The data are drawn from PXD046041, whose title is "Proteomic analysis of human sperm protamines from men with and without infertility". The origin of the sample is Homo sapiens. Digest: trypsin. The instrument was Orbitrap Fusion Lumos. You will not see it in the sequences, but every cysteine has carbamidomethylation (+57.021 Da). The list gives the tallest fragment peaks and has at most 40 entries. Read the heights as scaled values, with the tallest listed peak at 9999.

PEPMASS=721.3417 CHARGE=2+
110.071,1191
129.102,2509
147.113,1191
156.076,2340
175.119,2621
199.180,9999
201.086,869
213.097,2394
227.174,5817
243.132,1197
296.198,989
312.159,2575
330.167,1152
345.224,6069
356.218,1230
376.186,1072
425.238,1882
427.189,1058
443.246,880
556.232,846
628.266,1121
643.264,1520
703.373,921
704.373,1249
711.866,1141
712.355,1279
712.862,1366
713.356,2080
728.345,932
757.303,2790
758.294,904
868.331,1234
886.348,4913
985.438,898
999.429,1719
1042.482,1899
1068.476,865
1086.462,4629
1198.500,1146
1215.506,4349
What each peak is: y1 at 156.076, y2 at 213.097, y3 at 312.159, y4 at 427.189, y5 at 556.232, y6 at 643.264, y7 at 757.303, y8 at 886.348, y9 at 999.429, y10 at 1086.462, y11 at 1215.506, b2 at 227.174, b3 at 356.218, b4 at 443.246, y8-H2O at 868.331, b4-H2O at 425.238, a2 at 199.180, internal LE at 243.132, imm(H) at 110.071
Peptide call: LLESIENSEDVGH
Conf.: 99%
Alternatives: none in contention
Modified residues: none | Theoretical neutral mass: 1440.6733 Da | Mass error: -3.1 ppm | Organism: Homo sapiens | Measured neutral mass: 1440.669 Da | Order not fixed by the main ion series: none